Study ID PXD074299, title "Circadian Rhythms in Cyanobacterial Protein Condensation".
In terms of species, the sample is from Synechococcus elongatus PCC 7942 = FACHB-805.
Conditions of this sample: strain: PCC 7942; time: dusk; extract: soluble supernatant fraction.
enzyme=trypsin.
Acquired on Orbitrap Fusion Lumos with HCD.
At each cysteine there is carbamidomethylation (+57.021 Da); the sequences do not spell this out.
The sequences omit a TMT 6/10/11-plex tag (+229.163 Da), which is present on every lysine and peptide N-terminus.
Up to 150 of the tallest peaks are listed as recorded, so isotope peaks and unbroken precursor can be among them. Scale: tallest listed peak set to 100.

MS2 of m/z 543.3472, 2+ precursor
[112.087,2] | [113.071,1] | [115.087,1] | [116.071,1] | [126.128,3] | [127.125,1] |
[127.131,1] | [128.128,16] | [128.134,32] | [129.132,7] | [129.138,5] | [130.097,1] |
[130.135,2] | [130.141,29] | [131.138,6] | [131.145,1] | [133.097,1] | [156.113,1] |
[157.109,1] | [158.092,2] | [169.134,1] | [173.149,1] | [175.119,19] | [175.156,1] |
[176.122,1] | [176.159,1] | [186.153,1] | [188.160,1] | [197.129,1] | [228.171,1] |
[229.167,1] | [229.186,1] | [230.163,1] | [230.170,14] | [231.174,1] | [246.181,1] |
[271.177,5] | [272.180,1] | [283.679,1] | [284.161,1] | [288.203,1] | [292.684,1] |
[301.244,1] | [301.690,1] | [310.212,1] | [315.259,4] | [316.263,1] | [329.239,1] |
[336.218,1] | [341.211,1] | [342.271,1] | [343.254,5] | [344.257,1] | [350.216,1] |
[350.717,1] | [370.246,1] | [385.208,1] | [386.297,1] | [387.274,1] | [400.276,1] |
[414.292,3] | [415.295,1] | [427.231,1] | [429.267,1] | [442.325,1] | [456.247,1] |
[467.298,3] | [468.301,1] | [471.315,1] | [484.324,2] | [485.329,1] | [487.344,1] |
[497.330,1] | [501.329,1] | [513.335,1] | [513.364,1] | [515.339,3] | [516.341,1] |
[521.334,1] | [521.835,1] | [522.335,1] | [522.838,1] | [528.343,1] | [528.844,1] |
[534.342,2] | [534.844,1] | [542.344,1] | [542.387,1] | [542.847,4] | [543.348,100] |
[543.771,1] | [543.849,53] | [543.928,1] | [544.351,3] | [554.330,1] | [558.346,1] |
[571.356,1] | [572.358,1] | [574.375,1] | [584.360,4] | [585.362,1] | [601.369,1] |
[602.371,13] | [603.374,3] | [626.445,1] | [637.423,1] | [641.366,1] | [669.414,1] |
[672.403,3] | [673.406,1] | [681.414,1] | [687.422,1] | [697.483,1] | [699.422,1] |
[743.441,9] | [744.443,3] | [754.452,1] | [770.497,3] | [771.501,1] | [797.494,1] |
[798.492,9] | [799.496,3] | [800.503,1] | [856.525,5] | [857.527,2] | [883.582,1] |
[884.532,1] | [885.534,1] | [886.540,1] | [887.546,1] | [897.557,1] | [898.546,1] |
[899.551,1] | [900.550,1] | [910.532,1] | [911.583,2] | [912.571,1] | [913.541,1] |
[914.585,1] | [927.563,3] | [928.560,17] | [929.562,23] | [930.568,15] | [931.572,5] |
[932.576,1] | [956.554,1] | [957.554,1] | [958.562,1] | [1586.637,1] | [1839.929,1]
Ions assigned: 175.119 -> y1, 288.203 -> y2, 387.274 -> y3, 484.324 -> y4, 571.356 -> y5, 672.403 -> y6, 743.441 -> y7, 343.254 -> b1, 414.292 -> b2, 515.339 -> b3, 602.371 -> b4, 699.422 -> b5, 798.492 -> b6, 911.583 -> b7, 157.109 -> y1-H2O, 158.092 -> y1-NH3, 271.177 -> y2-NH3, 370.246 -> y3-NH3, 467.298 -> y4-NH3, 554.330 -> y5-NH3, 497.330 -> b3-H2O, 584.360 -> b4-H2O, 681.414 -> b5-H2O, 315.259 -> a1, 386.297 -> a2, 487.344 -> a3, 574.375 -> a4, 770.497 -> a6, 883.582 -> a7, 534.342 -> precursor-H2O++, 543.348 -> precursor++, 169.134 -> internal-PV-CO, 197.129 -> internal-PV, 284.161 -> internal-SPV, 310.212 -> internal-PVL, 385.208 -> internal-TSPV, 112.087 -> imm. R-NH3, 230.170 -> cleaved tag, 126.128 -> reporter ion, 127.125 -> reporter ion, 127.131 -> reporter ion, 128.128 -> reporter ion, 128.134 -> reporter ion, 129.132 -> reporter ion, 129.138 -> reporter ion, 130.135 -> reporter ion, 130.141 -> reporter ion, 131.138 -> reporter ion, 131.145 -> reporter ion, 176.122 -> y1 M+1, 231.174 -> cleaved tag M+1, 272.180 -> y2-NH3 M+1, 316.263 -> a1 M+1, 344.257 -> b1 M+1, 415.295 -> b2 M+1, 468.301 -> y4-NH3 M+1, 485.329 -> y4 M+1, 516.341 -> b3 M+1, 534.844 -> precursor-H2O++ M+1, 543.849 -> precursor++ M+1, 544.351 -> precursor++ M+2, 572.358 -> y5 M+1, 585.362 -> b4-H2O M+1, 603.374 -> b4 M+1, 673.406 -> y6 M+1, 744.443 -> y7 M+1, 771.501 -> a6 M+1, 799.496 -> b6 M+1, 800.503 -> b6 M+2
Suggested sequence: LATSPVLR, 99%
Modifications: only the fixed ones
Precursor error: -0.8 ppm
Intensity explained: 78%
Bonds covered: 7 of 7
Observed mass: 1084.680 Da
Order not shown by the fragments: none